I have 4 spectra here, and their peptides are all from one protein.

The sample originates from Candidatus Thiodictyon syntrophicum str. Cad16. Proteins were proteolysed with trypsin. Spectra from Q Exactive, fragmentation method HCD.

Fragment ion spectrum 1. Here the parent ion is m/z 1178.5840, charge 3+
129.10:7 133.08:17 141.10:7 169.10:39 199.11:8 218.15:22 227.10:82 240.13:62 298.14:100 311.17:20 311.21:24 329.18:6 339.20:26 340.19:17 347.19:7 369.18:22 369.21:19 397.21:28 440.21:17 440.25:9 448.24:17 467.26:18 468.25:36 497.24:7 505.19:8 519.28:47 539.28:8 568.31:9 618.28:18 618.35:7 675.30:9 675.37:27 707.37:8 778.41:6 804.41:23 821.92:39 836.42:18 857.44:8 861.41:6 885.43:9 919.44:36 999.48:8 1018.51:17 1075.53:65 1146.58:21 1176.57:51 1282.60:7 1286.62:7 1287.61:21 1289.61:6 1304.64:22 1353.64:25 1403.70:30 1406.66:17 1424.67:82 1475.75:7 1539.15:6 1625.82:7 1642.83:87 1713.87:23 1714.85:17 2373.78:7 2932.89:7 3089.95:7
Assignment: DYPELGPLNDPAAAPEAVAPAAVQTGVDEGVATEAK, secure
Peak labels: 218.15 = y2+; 347.19 = y3+; 448.24 = y4+; 519.28 = y5+; 618.35 = y6+; 675.37 = y7+; 804.41 = y8+; 919.44 = y9+; 1018.51 = y10+; 1075.53 = y11+; 1176.57 = y12+; 1304.64 = y13+; 1403.70 = y14+; 1642.83 = y17+; 821.92 = y17++; 1713.87 = y18+; 857.44 = y18++; 505.19 = b4+; 618.28 = b5+; 675.30 = b6+; 885.43 = b8+; 999.48 = b9+; 1282.60 = b12+; 1353.64 = b13+; 1424.67 = b14+; 129.10 = y1-H2O+; 329.18 = y3-H2O+; 1286.62 = y13-H2O+; 1287.61 = y13-NH3+; 1625.82 = y17-NH3+; 1406.66 = b14-H2O+; 141.10 = PA-CO internal; 169.10 = PA internal; 199.11 = PE-CO internal; 227.10 = PE internal; 240.13 = PAA internal; 298.14 = APE internal; 311.17 = PAAA internal; 339.20 = AVAP internal; 340.19 = PEL internal; 369.18 = AAPE internal; 397.21 = PELG internal; 440.21 = PLND internal; 467.26 = PAAVQ internal; 468.25 = PEAVA internal; 568.31 = PAAVQT internal

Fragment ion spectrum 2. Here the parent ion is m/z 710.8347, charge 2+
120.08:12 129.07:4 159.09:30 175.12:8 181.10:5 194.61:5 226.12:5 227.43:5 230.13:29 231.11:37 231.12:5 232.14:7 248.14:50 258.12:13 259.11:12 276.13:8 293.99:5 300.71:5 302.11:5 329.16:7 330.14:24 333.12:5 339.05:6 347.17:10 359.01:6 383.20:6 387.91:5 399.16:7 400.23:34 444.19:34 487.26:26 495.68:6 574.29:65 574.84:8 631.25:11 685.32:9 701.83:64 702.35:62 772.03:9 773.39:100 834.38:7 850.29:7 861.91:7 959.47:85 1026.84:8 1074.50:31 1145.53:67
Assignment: QFADWAQSSPQR, secure
Peak labels: 175.12 = y1+; 400.23 = y3+; 487.26 = y4+; 574.29 = y5+; 702.35 = y6+; 773.39 = y7+; 959.47 = y8+; 1074.50 = y9+; 1145.53 = y10+; 276.13 = b2+; 347.17 = b3+; 383.20 = y3-NH3+; 685.32 = y6-NH3+; 258.12 = b2-H2O+; 259.11 = b2-NH3+; 329.16 = b3-H2O+; 330.14 = b3-NH3+; 444.19 = b4-H2O+; 631.25 = b5-NH3+; 248.14 = a2+; 701.83 = precursor-H2O++; 226.12 = PQ internal; 302.11 = DW internal; 120.08 = Imm-F; 159.09 = Imm-W

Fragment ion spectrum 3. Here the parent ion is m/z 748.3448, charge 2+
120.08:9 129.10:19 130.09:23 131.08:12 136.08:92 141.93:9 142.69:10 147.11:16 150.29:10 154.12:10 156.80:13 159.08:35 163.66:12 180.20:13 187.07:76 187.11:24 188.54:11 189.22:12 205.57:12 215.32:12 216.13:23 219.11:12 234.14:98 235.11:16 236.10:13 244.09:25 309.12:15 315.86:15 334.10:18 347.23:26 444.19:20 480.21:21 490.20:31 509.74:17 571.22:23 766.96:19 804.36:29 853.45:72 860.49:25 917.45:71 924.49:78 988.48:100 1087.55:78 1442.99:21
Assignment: GEGTYALM[+15.9949]M[+15.9949]YISK, secure
Peak labels: 147.11 = y1+; 234.14 = y2+; 347.23 = y3+; 804.36 = y6+; 917.45 = y7+; 988.48 = y8+; 187.07 = b2+; 244.09 = b3+; 129.10 = y1-H2O+; 130.09 = y1-NH3+; 216.13 = y2-H2O+; 853.45 = y7-CH4SO+; 924.49 = y8-CH4SO+; 1087.55 = y9-CH4SO+; 490.20 = b5-H2O+; 159.08 = a2+; 235.11 = YA internal; 571.22 = LM[+15.9949]M[+15.9949]Y internal; 136.08 = Imm-Y

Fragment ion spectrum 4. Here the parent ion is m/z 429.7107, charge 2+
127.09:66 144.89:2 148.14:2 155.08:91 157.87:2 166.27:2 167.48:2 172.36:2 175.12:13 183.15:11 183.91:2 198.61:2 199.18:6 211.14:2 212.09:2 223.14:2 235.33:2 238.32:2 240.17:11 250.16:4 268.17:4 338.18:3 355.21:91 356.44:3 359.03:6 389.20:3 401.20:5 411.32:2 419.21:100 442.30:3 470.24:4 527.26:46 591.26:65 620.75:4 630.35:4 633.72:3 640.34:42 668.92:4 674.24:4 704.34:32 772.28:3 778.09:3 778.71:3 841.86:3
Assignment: GPLGDPM[+15.9949]R, secure
Peak labels: 175.12 = y1+; 419.21 = y3+; 591.26 = y5+; 704.34 = y6+; 401.20 = y7++; 155.08 = b2+; 268.17 = b3+; 355.21 = y3-CH4SO+; 470.24 = y4-CH4SO+; 527.26 = y5-CH4SO+; 640.34 = y6-CH4SO+; 250.16 = b3-H2O+; 127.09 = a2+; 240.17 = a3+; 183.15 = PL-CO internal; 211.14 = PL internal

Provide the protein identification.
Photosynthetic reaction center cytochrome c subunit (THSYN_31135, A0A2K8UIL7).

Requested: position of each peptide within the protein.
GEGTYALMMYISK (241-253), QFADWAQSSPQR (267-278), GPLGDPMR (309-316), DYPELGPLNDPAAAPEAVAPAAVQTGVDEGVATEAK (338-373).

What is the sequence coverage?
Covered residues: 69/385 (18%).